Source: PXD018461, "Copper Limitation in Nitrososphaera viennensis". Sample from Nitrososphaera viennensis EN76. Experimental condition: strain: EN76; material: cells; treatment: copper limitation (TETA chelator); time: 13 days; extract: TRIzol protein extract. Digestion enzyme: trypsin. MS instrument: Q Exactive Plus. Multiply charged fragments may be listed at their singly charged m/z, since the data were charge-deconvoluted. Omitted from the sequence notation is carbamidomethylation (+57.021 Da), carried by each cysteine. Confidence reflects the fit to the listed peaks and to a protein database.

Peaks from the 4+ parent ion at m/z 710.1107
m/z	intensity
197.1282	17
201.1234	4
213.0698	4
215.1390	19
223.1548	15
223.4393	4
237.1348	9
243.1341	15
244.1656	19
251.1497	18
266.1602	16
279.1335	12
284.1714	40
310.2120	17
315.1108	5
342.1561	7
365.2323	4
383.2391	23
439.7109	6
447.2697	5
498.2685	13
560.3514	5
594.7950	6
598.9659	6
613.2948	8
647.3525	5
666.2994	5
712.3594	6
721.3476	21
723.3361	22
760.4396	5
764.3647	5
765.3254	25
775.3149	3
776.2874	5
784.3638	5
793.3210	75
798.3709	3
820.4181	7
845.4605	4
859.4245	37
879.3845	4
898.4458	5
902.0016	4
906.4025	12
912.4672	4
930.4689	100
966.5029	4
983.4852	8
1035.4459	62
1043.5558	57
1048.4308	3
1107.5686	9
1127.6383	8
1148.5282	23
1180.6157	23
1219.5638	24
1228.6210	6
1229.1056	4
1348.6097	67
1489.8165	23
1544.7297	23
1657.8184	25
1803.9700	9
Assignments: y(2) +HK at 284.1714 | y(3) +V at 383.2391 | y(4) +D at 498.2685 | y(5) +D at 613.2948 | y(6) +V at 712.3594 | y(7) +F at 859.4245 | y(8) +A at 930.4689 | y(9) +I at 1043.5558 | y(10) +H at 1180.6157 | y(11) 2+ +L at 647.3525 | y(13) +PV at 1489.8165 | y(15) 2+ +AE at 845.4605 | y(16) 2+ +L at 902.0016 | y(17) 2+ +E at 966.5029 | b(3) +CPG at 315.1108 | b(7) at 793.3210 | b(8) +I at 906.4025 | b(9) +E at 1035.4459 | b(10) +L at 1148.5282 | b(11) +A at 1219.5638 | b(12) +E at 1348.6097 | b(13) 2+ +P at 723.3361 | b(14) +V at 1544.7297 | b(15) +L at 1657.8184 | b(16) 3+ +H at 598.9659 | y(2)-H2O at 266.1602 | y(3)-H2O at 365.2323 | y(8)-H2O at 912.4672 | b(7)-H2O at 775.3149 | b(15)-H2O 2+ at 820.4181 | a(7) at 765.3254 | int(PV) at 197.1282 | int(IE-CO) at 215.1390 | int(HI-CO) at 223.1548 | int(VH) at 237.1348 | int(IE) at 243.1341 | int(HI) at 251.1497 | int(PVL) at 310.2120 | int(GHF) at 342.1561 | int(PVLH) at 447.2697 | int(PVLHI) at 560.3514
Best candidate: CPGHFGHIELAEPVLHIAFVDDVHK 99%
Molecular formula: C130H193N35O35S | Calculated monoisotopic mass: 2836.4119 Da | Error: +0.6 ppm | Intensity explained: 84% | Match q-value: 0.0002 | Protein: Multifunctional fusion protein (rpoA, A0A060HJ87) | Location: 124-148